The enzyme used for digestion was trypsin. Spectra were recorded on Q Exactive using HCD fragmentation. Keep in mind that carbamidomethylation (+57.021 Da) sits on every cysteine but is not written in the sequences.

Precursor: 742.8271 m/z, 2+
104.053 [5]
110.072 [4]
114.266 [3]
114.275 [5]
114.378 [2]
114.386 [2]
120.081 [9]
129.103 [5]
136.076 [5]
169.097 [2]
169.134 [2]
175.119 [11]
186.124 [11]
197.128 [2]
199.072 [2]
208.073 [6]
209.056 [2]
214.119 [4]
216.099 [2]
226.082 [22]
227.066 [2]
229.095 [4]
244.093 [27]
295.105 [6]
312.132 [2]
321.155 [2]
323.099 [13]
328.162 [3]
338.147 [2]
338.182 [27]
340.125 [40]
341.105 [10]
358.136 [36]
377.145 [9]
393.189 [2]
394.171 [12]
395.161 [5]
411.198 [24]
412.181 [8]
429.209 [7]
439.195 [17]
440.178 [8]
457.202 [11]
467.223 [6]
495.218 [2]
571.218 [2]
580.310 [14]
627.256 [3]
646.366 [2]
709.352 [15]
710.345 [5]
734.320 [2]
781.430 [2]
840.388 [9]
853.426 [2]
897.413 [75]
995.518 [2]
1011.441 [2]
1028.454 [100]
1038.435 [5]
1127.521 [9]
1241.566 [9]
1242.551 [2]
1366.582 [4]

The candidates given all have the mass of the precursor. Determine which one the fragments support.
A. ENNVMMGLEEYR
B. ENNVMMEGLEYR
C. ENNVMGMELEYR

Result: C, ENNVMGMELEYR. Matched b and y ion counts: 11 for A, 11 for B and 13 for C.

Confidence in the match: 99%
Ion assignments:
104.053,Imm-M
136.076,Imm-Y
175.119,y1
186.124,int NV-CO
214.119,int NV
216.099,a2
226.082,b2-H2O
227.066,b2-NH3
229.095,int NN
244.093,b2
321.155,y2-NH3
328.162,int NNV
338.182,y2
340.125,b3-H2O
358.136,b3
429.209,a4
439.195,b4-H2O
440.178,b4-NH3
457.202,b4
467.223,y3
571.218,b5-NH3
580.310,y4
627.256,b6-H2O
709.352,y5
734.320,prec-NH3++
840.388,y6
897.413,y7
1028.454,y8
1127.521,y9
1241.566,y10